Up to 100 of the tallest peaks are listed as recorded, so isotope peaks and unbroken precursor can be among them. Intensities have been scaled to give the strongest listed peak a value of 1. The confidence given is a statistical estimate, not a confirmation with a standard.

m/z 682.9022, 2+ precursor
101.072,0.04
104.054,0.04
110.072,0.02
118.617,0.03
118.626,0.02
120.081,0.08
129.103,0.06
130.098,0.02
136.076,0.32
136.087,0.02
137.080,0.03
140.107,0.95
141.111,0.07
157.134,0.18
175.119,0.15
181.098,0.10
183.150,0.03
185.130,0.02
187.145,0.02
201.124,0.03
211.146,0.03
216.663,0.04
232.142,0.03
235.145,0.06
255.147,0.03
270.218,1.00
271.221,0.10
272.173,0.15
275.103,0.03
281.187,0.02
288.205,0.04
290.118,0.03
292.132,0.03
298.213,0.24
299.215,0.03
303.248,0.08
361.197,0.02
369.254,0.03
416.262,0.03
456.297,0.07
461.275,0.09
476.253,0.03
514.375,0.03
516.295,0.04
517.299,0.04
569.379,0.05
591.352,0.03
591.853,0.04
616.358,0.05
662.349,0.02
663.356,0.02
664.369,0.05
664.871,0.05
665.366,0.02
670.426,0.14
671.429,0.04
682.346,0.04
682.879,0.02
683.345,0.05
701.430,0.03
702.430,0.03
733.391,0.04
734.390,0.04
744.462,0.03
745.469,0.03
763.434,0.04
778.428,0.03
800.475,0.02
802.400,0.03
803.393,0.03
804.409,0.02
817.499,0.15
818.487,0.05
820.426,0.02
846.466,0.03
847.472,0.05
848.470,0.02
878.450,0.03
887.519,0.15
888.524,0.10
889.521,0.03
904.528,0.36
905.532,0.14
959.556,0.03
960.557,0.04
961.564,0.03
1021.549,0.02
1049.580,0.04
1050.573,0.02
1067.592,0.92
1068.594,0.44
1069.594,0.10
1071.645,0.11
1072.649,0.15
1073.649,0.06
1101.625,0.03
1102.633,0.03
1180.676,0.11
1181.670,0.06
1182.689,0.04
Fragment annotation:
175.119 → y1
272.173 → y2
456.297 → y3
569.379 → y4
670.426 → y5
817.499 → y6
904.528 → y7
1067.592 → y8
1180.676 → y9
298.213 → b2
461.275 → b3
255.147 → y2-NH3
800.475 → y6-NH3
1049.580 → y8-H2O
281.187 → b2-NH3
157.134 → a1
270.218 → a2
120.081 → immonium F
136.076 → immonium Y
137.080 → immonium Y 13C
271.221 → a2 13C
299.215 → b2 13C
671.429 → y5 13C
905.532 → y7 13C
1068.594 → y8 13C
1069.594 → y8 13C2
1181.670 → y9 13C
Rank 1: K[+56.0262]IYSFTLK[+56.0262]PR, 90%
Mods: propionylation on K1 and propionylation on K8
Molecular formula: C66H105N15O16
Protein match: Arylamine N-acetyltransferase 1 (NAT1, P18440)
Position in protein: 188-197
Protein's organism: Homo sapiens
Observed mass: 1363.790 Da
Order taken from the database: none

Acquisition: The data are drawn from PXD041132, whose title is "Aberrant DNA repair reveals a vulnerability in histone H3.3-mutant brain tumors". The sample originates from Homo sapiens. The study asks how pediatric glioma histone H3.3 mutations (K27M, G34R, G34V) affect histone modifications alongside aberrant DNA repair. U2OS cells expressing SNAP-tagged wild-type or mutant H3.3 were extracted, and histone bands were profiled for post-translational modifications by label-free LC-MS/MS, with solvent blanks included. The sample: strain: U2OS; material: cells (histone gel bands from total extract). The digestion used trypsin. Data were collected with HCD fragmentation on Q Exactive HF.